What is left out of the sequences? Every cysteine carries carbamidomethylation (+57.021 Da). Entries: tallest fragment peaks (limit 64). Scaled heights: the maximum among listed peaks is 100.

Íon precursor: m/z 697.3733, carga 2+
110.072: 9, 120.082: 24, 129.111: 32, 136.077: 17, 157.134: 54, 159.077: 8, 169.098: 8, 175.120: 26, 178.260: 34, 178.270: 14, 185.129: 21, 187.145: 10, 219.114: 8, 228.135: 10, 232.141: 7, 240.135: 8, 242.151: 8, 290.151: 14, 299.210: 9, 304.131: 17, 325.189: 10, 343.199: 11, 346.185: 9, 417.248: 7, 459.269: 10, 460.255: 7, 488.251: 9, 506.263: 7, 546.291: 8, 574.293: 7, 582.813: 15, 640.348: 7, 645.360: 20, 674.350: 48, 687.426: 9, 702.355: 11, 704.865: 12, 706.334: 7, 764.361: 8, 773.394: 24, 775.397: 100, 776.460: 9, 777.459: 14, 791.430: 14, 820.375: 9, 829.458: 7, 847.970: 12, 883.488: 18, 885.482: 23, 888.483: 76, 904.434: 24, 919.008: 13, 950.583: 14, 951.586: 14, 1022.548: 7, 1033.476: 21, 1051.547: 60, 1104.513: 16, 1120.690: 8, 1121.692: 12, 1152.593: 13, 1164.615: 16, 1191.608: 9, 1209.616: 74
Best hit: AIGTYITGAELER 0.99
Modifications: none
Formula: C61H100N16O21
Calculated mass: 1392.7249 Da
Precursor error: +5.1 ppm
Explained intensity: 49%
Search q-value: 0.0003
Species: Rhizobium etli
Order not fixed by the main ion series: A1-I2, G8-A9, L11-E12
Matched peaks:
110.072: 9 [none], 120.082: 24 [none], 129.111: 32 [none], 136.077: 17 [immonium Y], 157.134: 54 [a2+], 159.077: 8 [int. GT], 169.098: 8 [none], 175.120: 26 [y1+], 178.260: 34 [none], 178.270: 14 [none], 185.129: 21 [b2+], 187.145: 10 [none], 219.114: 8 [none], 228.135: 10 [none], 232.141: 7 [none], 240.135: 8 [none], 242.151: 8 [b3+], 290.151: 14 [none], 299.210: 9 [none], 304.131: 17 [none], 325.189: 10 [b4-H2O+], 343.199: 11 [b4+], 346.185: 9 [none], 417.248: 7 [y3+], 459.269: 10 [none], 460.255: 7 [none], 488.251: 9 [b5-H2O+], 506.263: 7 [b5+], 546.291: 8 [y4+], 574.293: 7 [none], 582.813: 15 [none], 640.348: 7 [none], 645.360: 20 [none], 674.350: 48 [y6+], 687.426: 9 [none], 702.355: 11 [none], 704.865: 12 [none], 706.334: 7 [none], 764.361: 8 [none], 773.394: 24 [none], 775.397: 100 [y7+], 776.460: 9 [none], 777.459: 14 [none], 791.430: 14 [none], 820.375: 9 [none], 829.458: 7 [none], 847.970: 12 [none], 883.488: 18 [none], 885.482: 23 [none], 888.483: 76 [y8+], 904.434: 24 [none], 919.008: 13 [none], 950.583: 14 [none], 951.586: 14 [none], 1022.548: 7 [none], 1033.476: 21 [none], 1051.547: 60 [y9+], 1104.513: 16 [none], 1120.690: 8 [none], 1121.692: 12 [none], 1152.593: 13 [y10+], 1164.615: 16 [none], 1191.608: 9 [y11-H2O+], 1209.616: 74 [y11+]
Apparently also in the isolation window: AAFAEMAQDIGGGR (2+, m/z 697.33): 232.14: y2+; 290.15: b3+; 346.19: y4+; 459.27: y5+; 574.29: y6+; 702.36: y7+; 773.39: y8+; 820.38: b8+; 904.43: y9+; 1033.48: y10+; 1104.51: y11+

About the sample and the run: Sample source (organism): Rhizobium etli CFN 42. Sample details: strain: CFN42; material: bacteroids from root nodules; setting: symbiosis with Phaseolus vulgaris; time: 18 days post-inoculation. Enzyme used for proteolysis: trypsin. Fragment spectra were generated by HCD and measured on LTQ.